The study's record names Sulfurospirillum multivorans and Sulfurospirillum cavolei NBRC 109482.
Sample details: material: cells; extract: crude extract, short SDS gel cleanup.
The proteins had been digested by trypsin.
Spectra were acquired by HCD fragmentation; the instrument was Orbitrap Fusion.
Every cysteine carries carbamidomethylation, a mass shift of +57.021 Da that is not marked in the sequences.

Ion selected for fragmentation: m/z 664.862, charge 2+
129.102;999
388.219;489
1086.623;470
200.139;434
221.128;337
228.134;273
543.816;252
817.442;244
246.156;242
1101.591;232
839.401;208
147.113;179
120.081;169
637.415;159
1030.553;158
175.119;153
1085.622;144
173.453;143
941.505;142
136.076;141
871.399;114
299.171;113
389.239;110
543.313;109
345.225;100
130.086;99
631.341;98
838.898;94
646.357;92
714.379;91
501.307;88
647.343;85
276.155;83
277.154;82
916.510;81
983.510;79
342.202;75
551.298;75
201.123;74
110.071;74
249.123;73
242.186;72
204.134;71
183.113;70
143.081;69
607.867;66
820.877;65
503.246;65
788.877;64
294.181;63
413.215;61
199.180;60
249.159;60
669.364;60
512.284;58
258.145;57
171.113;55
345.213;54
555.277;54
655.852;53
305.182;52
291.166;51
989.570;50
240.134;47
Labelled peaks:
y1 147.113
y2 204.134
y3 291.166
y4 388.219
y5 503.246
y6 631.341
y8 817.442
y9 916.510
y10 1030.553
y11 1101.591
y11 2+ 551.298
b2 228.134
b3 299.171
b4 413.215
b5 512.284
b9 941.505
y1-H2O 129.102
y1-NH3 130.086
a2 200.139
precursor-H2O 2+ 655.852
Potential peptides:
1. NIANVSVKDPSGK, probability 99%
Modifications: none
Molecular formula: C56H97N17O20
Theoretical neutral mass: 1327.7096 Da
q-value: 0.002
Source protein: Aldehyde ferredoxin oxidoreductase (aor, A0AA86AMM1)
Protein positions: 169-181
Species: Sulfurospirillum multivorans
Measured neutral mass: 1327.709 Da
Termini: one end was not made by the enzyme